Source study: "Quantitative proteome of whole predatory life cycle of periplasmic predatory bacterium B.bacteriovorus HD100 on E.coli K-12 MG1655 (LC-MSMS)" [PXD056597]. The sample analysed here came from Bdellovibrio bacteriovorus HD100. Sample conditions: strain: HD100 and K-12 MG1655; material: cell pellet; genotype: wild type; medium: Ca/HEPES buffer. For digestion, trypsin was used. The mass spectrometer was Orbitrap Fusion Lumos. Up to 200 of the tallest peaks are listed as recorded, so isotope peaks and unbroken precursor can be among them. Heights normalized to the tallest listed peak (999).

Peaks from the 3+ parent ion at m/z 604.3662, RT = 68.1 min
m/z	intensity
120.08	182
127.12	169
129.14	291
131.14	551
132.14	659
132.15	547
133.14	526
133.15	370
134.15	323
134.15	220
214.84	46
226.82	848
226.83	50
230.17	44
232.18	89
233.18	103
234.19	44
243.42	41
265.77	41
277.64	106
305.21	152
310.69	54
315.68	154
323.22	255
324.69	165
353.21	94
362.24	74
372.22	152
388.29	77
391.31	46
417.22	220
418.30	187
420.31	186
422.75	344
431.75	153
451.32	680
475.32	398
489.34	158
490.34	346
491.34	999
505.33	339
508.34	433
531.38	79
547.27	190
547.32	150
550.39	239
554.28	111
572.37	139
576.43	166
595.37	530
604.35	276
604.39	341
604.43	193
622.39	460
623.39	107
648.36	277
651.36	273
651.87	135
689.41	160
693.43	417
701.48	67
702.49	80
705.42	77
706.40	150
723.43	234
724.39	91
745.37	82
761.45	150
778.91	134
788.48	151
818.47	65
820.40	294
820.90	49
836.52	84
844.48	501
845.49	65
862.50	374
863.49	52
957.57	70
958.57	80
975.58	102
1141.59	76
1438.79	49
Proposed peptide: [TMTpro]-NQTLTLLQSGK[TMTpro]
How sure: 99%
Lower-ranked matches: none
Modifications: a TMTpro tag on the N-terminus and a TMTpro tag on K11; Elemental formula: C67[13C]14H141N17[15N]4O24; Precursor error: -2.3 ppm; Intensity explained: 43%; Bond coverage: 9 of 10; From protein: Uncharacterized protein (Bd1361, Q6MN99); Organism: Bdellovibrio bacteriovorus; Neutral mass: 1810.077 Da; Stretches of unproven order: N1-Q2
Peak assignments: 127.12 -> tag reporter, 129.14 -> tag reporter, 131.14 -> tag reporter, 132.14 -> tag reporter, 132.15 -> tag reporter, 133.14 -> tag reporter, 133.15 -> tag reporter, 134.15 -> tag reporter, 134.15 -> tag reporter, 305.21 -> tag ion, 353.21 -> y4-H2O²⁺, 451.32 -> y1, 508.34 -> y2, 547.32 -> b2, 595.37 -> y3, 648.36 -> b3, 705.42 -> y4-H2O, 706.40 -> y4-NH3, 723.43 -> y4, 761.45 -> b4, 836.52 -> y5, 844.48 -> b5-H2O, 845.49 -> b5-H2O M+1, 862.50 -> b5, 863.49 -> b5 M+1, 957.57 -> b6-H2O, 958.57 -> b6-H2O M+1, 975.58 -> b6